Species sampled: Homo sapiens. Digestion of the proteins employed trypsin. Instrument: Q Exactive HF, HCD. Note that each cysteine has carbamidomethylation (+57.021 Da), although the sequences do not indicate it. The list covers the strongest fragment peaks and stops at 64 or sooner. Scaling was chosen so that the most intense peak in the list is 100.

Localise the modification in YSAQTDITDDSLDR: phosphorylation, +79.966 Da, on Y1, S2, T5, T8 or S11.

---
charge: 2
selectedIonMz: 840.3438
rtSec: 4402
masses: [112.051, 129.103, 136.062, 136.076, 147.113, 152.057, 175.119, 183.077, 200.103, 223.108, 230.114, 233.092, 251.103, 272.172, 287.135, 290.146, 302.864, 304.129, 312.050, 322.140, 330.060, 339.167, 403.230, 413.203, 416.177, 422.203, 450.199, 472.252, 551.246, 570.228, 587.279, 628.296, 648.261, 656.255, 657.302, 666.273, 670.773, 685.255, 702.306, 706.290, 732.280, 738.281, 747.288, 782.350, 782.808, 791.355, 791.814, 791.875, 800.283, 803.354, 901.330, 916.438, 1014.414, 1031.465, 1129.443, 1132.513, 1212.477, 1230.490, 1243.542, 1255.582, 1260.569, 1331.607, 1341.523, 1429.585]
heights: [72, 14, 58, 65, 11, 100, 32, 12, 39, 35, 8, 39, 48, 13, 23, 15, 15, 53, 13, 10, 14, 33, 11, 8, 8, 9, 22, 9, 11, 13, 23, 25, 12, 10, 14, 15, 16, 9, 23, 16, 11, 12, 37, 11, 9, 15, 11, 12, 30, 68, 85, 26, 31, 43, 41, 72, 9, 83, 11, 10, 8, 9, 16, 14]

For y4 at 570.228, y5 at 685.255 and y6 at 800.283, S11 gives a match and placement on T8 gives none. The observation of y7 at 901.330, y8 at 1014.414 and y9 at 1129.443 is consistent with S11 and inconsistent with T5. What is seen for b2 at 251.103, y7 at 901.330 and y10 at 1230.490 fits S11 and does not fit S2. Modification site S11, peptide YSAQTDITDDS[+79.9663]LDR.

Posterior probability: 0.99
Fragment matches: y1 = 175.12, y2 = 290.15, y3 = 403.23, y4 = 570.23, y5 = 685.26, y6 = 800.28, y7 = 901.33, y8 = 1014.41, y9 = 1129.44, y10 = 1230.49, y12 = 1429.59, b2 = 251.10, b3 = 322.14, b4 = 450.20, b5 = 551.25, b6 = 666.27, y4-H3PO4 = 472.25, y5-H3PO4 = 587.28, y6-H3PO4 = 702.31, y7-H3PO4 = 803.35, y8-H3PO4 = 916.44, y9-H3PO4 = 1031.47, y10-H3PO4 = 1132.51, y10-H2O = 1212.48, y11-H3PO4 = 1260.57, y11-NH3 = 1341.52, y11-H2O++ = 670.77, y12-H3PO4 = 1331.61, y12-H2O++ = 706.29, b2-H2O = 233.09, b3-H2O = 304.13, b6-H2O = 648.26, a2 = 223.11, a4 = 422.20, precursor-H3PO4++ = 791.36, AQ internal = 200.10, QT internal = 230.11, SAQ internal = 287.14, AQTD internal = 416.18, Imm-Y = 136.08